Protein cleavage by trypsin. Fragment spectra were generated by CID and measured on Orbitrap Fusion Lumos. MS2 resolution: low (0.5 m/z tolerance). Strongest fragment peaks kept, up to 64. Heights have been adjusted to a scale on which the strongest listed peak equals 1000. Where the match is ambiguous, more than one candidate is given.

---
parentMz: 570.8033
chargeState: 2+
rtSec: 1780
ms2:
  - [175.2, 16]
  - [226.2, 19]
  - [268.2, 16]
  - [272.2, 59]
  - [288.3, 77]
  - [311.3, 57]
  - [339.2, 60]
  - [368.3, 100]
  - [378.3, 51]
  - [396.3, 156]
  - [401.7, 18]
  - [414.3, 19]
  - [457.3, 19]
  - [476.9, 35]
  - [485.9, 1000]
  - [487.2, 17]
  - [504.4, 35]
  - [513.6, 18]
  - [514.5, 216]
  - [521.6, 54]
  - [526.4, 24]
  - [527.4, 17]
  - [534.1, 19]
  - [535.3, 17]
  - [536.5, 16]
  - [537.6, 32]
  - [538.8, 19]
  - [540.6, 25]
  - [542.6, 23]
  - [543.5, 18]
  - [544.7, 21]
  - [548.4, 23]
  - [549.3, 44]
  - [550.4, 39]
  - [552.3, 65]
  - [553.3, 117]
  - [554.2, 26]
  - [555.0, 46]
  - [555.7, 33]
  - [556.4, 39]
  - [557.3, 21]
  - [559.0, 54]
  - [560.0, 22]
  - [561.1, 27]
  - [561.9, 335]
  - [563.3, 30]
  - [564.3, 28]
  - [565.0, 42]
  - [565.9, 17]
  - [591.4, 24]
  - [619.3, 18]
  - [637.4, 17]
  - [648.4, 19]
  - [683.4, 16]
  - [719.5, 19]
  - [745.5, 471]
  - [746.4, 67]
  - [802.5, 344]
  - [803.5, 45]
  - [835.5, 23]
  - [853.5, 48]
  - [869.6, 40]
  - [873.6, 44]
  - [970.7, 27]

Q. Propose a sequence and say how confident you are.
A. LGPAGPGSSELR - confident, 99%

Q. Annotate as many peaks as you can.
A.
288.3: y(2) +LR
504.4: y(4) +SE
591.4: y(5) +S
745.5: y(7) +PG
802.5: y(8) +G
873.6: y(9) +A
970.7: y(10) +P
485.9: y(10)^2+
514.5: y(11)^2+ +G
339.2: b(4)
396.3: b(5) +G
550.4: b(7) +PG
637.4: b(8) +S
853.5: b(10) +SE
378.3: b(5)-H2O
835.5: b(10)-H2O
311.3: a(4)
368.3: a(5)
561.9: precursor-H2O^2+
746.4: y(7) isotope
803.5: y(8) isotope

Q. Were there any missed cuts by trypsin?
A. It has none.